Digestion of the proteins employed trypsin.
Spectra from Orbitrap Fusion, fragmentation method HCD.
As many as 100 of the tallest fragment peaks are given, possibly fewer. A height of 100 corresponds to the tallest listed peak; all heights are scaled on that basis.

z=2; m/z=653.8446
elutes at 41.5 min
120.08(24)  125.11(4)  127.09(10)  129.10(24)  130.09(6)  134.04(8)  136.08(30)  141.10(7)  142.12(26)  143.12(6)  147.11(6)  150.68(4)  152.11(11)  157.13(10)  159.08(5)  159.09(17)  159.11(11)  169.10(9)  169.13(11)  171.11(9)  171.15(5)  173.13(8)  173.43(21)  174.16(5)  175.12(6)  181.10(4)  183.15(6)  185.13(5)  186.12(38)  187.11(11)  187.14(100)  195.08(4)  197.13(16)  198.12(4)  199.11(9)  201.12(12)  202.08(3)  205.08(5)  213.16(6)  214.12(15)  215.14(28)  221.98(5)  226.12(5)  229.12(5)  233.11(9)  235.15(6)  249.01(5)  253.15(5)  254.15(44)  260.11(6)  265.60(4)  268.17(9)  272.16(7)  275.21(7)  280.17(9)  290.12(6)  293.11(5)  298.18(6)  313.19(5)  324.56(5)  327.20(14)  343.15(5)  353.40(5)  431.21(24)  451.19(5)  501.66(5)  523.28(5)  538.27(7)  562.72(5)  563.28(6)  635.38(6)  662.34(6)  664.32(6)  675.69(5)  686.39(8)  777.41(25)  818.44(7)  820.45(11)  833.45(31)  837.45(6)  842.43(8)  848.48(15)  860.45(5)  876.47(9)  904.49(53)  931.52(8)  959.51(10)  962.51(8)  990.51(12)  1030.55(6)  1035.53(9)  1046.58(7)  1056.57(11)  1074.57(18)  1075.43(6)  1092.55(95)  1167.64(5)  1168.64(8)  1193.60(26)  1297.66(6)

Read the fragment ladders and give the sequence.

The precursor ion at m/z 653.8446 carries charge 2+, so its neutral mass is 1305.675 Da.

y ions in order from the C-terminus, measured from water plus a proton (19.018):
y1 134.04: +115.02 = D
y2 233.11: +99.07 = V
y4 431.21: +198.10 = a gap (could be P + T, in either order)
y6 686.39: +255.18 = a gap (could be R + V, in either order)
y7 833.45: +147.06 = F
y8 904.49: +71.04 = A
y9 1035.53: +131.04 = M
y10 1092.55: +57.02 = G
y11 1193.60: +101.05 = T
Intact peptide (MH+) less the final y ion: 113.08 = L/I

b series, reading in from the N-terminus, initial value a proton (1.007):
b2 215.14: +214.13 = a gap (could be L/I + T, in either order)
b3 272.16: +57.02 = G
b ion 777.41: +505.25 = residues left unassigned
b ion 876.47: +99.06 = V
b ion 1074.57: +198.10 = a gap (could be P + T, in either order)
Step from the final b ion to the whole peptide (MH+ - H2O): 214.10 = a gap (could be D + V, in either order)

The complement of y 686.39 lies 156.11 from b 777.41: R

So far the sequence reads LTGMAFRV{198.10}VD, with masses in place of the unread parts. L is written for L/I.

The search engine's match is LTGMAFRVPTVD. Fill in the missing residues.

- PT: calculated 198.100, observed 198.10
The whole peptide comes to 1305.675 Da, against 1305.675 measured.

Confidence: very high, 99%
Assigned peaks: 120.08 = imm(F), 134.04 = y1+, 159.08 = internal TG, 171.11 = internal PT-CO, 173.13 = internal TV-CO, 181.10 = internal PT-H2O, 187.14 = a2+, 197.13 = b2-H2O+, 199.11 = internal PT, 201.12 = internal TV, 215.14 = b2+, 233.11 = y2+, 254.15 = b3-H2O+, 260.11 = internal GMA, 272.16 = b3+, 280.17 = internal VPT-H2O, 290.12 = internal TGM, 298.18 = internal VPT, 431.21 = y4+, 538.27 = y10-NH3++, 686.39 = y6+, 777.41 = b7+, 833.45 = y7+, 848.48 = a8+, 876.47 = b8+, 904.49 = y8+, 1035.53 = y9+, 1046.58 = a10+, 1056.57 = b10-H2O+, 1074.57 = b10+, 1092.55 = y10+, 1193.60 = y11+